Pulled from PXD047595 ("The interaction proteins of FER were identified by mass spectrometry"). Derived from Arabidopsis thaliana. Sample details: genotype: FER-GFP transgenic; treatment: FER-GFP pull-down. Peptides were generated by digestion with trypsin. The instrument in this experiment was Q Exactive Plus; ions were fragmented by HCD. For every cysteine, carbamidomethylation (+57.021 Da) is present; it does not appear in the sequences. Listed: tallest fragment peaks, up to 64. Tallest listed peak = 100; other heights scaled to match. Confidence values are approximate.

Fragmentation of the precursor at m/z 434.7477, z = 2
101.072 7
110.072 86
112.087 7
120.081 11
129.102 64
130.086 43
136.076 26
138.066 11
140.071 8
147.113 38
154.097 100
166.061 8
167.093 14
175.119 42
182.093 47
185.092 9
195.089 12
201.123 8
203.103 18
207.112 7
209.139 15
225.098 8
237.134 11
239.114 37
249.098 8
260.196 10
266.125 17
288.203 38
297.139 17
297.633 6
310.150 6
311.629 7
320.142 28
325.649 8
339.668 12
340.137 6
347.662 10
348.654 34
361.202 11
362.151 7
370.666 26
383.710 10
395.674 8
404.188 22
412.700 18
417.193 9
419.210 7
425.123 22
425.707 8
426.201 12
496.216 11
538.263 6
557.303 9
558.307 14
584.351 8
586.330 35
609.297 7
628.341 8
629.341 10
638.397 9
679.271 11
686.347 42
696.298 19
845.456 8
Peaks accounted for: y1 147.113, y2 260.196, y5 638.397, b4 496.216, b5 609.297, y1-H2O 129.102, y1-NH3 130.086, a2 203.103, imm(Q) 101.072, imm(H) 110.072
Peptide: TEHQLLK
Confidence: low